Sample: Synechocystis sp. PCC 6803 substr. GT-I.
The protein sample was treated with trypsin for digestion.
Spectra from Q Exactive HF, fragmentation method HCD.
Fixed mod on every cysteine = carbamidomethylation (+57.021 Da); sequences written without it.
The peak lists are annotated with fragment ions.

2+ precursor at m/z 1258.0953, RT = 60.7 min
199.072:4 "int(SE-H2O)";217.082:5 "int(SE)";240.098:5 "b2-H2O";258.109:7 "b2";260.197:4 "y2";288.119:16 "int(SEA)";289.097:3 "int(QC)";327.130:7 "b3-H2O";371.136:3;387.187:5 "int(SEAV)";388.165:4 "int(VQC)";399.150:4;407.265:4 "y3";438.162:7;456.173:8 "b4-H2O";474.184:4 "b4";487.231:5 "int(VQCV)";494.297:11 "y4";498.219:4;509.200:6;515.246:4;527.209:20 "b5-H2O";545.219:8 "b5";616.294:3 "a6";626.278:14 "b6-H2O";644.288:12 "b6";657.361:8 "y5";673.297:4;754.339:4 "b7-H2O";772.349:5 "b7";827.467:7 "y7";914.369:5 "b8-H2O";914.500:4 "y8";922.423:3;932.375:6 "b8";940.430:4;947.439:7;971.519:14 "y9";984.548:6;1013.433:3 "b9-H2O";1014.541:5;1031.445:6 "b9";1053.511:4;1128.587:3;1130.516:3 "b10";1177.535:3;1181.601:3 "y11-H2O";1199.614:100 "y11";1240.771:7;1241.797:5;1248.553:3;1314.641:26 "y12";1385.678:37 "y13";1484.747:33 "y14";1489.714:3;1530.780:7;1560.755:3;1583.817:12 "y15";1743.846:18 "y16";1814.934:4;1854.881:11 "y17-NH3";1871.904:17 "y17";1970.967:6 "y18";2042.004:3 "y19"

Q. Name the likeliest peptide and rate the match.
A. EQSEAVQCVVADPMGSGLYSFIK - confident

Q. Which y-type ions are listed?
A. y2, y3, y4, y5, y7, y8, y9, y11, y12, y13, y14, y15, y16, y17, y18 and y19.

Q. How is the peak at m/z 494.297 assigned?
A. The ion observed at m/z 494.297 is y4. It represents the last 4 residues (SFIK), charge 1+.